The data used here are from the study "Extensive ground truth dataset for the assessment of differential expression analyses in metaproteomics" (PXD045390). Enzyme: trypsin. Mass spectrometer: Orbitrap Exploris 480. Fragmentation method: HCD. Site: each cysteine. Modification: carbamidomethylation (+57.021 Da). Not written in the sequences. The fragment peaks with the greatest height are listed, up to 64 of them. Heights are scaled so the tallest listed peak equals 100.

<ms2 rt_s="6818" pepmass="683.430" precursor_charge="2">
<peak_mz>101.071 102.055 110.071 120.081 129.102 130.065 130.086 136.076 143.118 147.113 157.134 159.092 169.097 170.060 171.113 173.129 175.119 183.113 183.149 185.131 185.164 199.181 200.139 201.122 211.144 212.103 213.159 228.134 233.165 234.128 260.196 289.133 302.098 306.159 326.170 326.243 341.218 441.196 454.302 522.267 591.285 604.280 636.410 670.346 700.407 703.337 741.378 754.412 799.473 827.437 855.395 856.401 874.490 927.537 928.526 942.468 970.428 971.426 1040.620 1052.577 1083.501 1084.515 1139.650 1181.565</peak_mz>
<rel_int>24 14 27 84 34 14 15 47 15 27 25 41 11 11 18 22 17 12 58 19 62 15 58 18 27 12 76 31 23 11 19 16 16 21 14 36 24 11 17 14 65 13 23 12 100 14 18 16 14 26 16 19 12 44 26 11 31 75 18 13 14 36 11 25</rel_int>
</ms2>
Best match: LVIIGAVPPLM[+15.9949]VK (45%) or LVIIGAVPPIM[+15.9949]VK (45%)
Peak annotations, taking the likeliest candidate: 129.102 = y1-H2O; 130.086 = y1-NH3; 147.113 = y1; 185.164 = a2; 213.159 = b2; 228.134 = internal GAV; 326.243 = b3; 341.218 = internal IGAV; 636.410 = y6-CH4SO; 700.407 = y6; 799.473 = y7; 927.537 = y9; 1040.620 = y10